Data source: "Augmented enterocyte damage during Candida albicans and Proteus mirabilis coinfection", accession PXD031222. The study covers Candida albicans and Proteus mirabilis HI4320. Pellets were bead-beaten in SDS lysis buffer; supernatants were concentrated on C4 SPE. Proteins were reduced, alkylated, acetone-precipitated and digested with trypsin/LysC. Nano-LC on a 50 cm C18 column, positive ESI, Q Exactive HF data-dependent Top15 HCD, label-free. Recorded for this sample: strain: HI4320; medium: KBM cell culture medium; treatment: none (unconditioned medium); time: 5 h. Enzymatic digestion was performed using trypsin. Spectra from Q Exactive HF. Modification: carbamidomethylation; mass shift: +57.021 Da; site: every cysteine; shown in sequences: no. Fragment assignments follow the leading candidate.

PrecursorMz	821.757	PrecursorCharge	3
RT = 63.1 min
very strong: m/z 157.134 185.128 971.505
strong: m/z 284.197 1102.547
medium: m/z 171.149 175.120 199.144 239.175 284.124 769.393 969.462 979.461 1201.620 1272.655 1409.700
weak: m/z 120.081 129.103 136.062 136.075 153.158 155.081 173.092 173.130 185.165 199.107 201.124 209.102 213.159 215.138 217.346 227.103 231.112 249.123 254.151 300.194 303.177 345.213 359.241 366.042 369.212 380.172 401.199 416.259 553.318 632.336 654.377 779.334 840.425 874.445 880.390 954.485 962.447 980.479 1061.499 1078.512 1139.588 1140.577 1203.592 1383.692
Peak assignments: 175.120 = y1 +R; 303.177 = y2 +Q; 416.259 = y3 +L; 553.318 = y4 +H; 654.377 = y5 +T; 874.445 = y7 +GY; 971.505 = y8 +P; 1102.547 = y9 +M; 1201.620 = y10 +V; 1272.655 = y11 +A; 1409.700 = y12 +H; 769.393 = y13(2+) +Q; 185.128 = b2 +AL; 284.197 = b3 +V; 954.485 = y8-NH3; 157.134 = a2; 155.081 = int. PG; 171.149 = int. VV-CO; 173.092 = int. TA; 173.130 = int. VT-CO; 185.165 = int. LV-CO; 199.144 = int. VV; 201.124 = int. VT; 209.102 = int. HA; 213.159 = int. LV; 300.194 = int. VVT; 136.075 = Imm-Y
Likeliest peptide: ALVVTAEQNQHAVMPGYTHLQR
P(correct): 99%
Modified residues: none
Intensity explained: 71%
Backbone bonds with an ion: 14 of 21
Protein: Argininosuccinate lyase (argH, B4F1G9)
Residues the ladder does not order: A1-L2, V4-N9, G16-Y17